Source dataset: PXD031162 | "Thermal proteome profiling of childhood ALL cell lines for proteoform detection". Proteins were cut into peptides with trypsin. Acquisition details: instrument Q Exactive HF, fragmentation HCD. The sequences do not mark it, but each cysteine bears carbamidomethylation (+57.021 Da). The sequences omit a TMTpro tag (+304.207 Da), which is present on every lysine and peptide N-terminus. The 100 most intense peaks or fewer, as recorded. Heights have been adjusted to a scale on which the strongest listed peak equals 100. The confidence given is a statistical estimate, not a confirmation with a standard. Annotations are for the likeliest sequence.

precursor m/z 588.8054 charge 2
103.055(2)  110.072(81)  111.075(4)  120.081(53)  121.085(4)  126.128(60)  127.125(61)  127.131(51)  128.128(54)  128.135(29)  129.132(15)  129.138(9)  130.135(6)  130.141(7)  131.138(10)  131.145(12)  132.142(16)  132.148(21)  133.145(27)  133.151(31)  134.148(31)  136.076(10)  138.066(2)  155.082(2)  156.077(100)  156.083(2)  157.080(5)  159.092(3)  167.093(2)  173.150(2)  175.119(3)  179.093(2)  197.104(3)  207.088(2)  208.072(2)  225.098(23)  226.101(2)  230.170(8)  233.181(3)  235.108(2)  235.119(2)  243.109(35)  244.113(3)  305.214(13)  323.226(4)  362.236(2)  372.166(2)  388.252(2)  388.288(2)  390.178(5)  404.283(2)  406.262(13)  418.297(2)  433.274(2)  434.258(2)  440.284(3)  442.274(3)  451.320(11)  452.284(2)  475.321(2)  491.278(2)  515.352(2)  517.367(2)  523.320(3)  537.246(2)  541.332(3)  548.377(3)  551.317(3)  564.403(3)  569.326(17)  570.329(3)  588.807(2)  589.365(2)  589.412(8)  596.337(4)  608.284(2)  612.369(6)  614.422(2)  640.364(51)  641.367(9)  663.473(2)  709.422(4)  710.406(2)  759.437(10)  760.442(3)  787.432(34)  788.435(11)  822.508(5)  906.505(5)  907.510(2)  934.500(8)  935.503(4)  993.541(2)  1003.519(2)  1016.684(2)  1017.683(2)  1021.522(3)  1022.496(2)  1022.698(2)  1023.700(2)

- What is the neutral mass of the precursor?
  Taking the proton mass 1.00728 off the m/z and then multiplying by 2 gives 1175.596 Da.

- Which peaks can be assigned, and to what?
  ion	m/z
y1 +H	156.077
y2 +S	243.109
y3 +F	390.178
y4 +F	537.246
y5 +A	608.284
b1 +T	406.262
b2 +Y	569.326
b3 +A	640.364
b4 +F	787.432
b5 +F	934.500
y1-H2O	138.066
y2-H2O	225.098
y3-H2O	372.166
b2-H2O	551.317
b6-H2O	1003.519
a2	541.332
a3	612.369
a4	759.437
a5	906.505
parent++	588.807
internal-YA	235.108
Imm-H	110.072
Imm-F	120.081
Imm-Y	136.076
cleaved tag	305.214
tag reporter	126.128
tag reporter	127.125
tag reporter	127.131
tag reporter	128.128
tag reporter	128.135
tag reporter	129.132
tag reporter	129.138
tag reporter	130.135
tag reporter	130.141
tag reporter	131.138
tag reporter	131.145
tag reporter	132.142
tag reporter	132.148
tag reporter	133.145
tag reporter	133.151
tag reporter	134.148
Imm-H iso1	111.075
Imm-F iso1	121.085
y1 iso1	157.080
y2-H2O iso1	226.101
y2 iso1	244.113
b2 iso1	570.329
b3 iso1	641.367
a4 iso1	760.442
b4 iso1	788.435
a5 iso1	907.510
b5 iso1	935.503

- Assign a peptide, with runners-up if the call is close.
  TYAFFSH
Reliability: near certain

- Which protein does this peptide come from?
  Alpha-aminoadipic semialdehyde synthase, mitochondrial (AASS, Q9UDR5), residues 105 to 111.

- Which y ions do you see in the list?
  y1, y2, y3, y4 and y5.